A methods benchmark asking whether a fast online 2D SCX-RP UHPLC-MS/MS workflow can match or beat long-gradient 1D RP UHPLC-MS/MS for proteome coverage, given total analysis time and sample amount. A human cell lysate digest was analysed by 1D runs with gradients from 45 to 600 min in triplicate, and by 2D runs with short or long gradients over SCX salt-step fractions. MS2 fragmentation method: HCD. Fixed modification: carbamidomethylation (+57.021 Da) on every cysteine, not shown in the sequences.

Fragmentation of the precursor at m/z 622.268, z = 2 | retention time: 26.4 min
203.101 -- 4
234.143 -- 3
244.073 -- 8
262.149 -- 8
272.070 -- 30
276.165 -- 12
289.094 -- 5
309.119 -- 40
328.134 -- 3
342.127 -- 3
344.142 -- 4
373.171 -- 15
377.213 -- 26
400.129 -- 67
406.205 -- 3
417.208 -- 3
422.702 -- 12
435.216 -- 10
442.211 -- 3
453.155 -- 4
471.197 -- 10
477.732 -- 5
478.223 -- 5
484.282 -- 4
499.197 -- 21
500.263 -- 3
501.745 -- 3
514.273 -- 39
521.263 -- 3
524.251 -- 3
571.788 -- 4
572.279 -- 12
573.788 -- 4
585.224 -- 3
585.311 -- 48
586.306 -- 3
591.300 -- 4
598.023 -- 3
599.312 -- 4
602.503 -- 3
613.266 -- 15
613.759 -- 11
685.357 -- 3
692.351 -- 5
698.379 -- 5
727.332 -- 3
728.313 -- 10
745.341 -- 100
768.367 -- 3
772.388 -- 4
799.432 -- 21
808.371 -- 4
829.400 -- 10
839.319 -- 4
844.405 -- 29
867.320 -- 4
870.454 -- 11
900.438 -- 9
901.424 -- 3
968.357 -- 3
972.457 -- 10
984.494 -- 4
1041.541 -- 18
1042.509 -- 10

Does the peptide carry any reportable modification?
Yes, the following: cyclisation to pyroglutamate on the N-terminus.

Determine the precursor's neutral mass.
1242.521 Da, which is the difference m/z − 1.00728 multiplied by 2.

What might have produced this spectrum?
#1 [Gln->pyro-Glu]-QCQVCAHTTR: 0.99

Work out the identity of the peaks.
internal TT = 203.101; a2 = 244.073; b2 = 272.070; y2 = 276.165; internal CQ = 289.094; y6(2+) = 373.171; y3 = 377.213; b3 = 400.129; y7(2+) = 422.702; a4 = 471.197; y8-H2O(2+) = 477.732; y8-NH3(2+) = 478.223; b4 = 499.197; y4 = 514.273; y5 = 585.311; p-H2O(2+) = 613.266; p-NH3(2+) = 613.759; y6-H2O = 727.332; y6-NH3 = 728.313; y6 = 745.341; y7 = 844.405; b7 = 867.320; b8 = 968.357; y8 = 972.457